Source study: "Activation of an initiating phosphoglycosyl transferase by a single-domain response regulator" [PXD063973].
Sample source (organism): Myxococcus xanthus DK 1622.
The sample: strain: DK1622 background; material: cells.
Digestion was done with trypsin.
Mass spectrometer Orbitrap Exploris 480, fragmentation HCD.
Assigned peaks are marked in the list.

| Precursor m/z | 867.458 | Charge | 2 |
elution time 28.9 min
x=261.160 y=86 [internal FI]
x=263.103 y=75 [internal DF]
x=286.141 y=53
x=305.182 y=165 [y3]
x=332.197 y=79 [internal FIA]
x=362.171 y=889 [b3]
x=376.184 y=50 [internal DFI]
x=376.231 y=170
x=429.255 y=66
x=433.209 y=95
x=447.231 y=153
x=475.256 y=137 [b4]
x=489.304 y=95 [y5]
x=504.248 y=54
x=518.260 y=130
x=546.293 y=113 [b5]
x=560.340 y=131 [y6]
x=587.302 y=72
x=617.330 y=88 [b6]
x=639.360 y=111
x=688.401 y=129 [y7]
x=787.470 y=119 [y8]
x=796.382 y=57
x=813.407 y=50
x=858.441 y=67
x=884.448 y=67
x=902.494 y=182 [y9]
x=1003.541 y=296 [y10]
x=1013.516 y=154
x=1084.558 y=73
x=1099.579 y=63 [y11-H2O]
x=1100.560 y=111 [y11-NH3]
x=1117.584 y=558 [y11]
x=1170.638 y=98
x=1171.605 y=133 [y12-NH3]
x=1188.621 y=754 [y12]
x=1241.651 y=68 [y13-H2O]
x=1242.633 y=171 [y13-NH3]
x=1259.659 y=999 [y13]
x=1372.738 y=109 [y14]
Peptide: VDFIAANTDVQALAASK, 99%
PTMs: none; Explained intensity: 79%; Cleavages seen: 11 of 16; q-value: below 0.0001; Order not fixed by the main ion series: V1-F3, L13-A14, A15-K17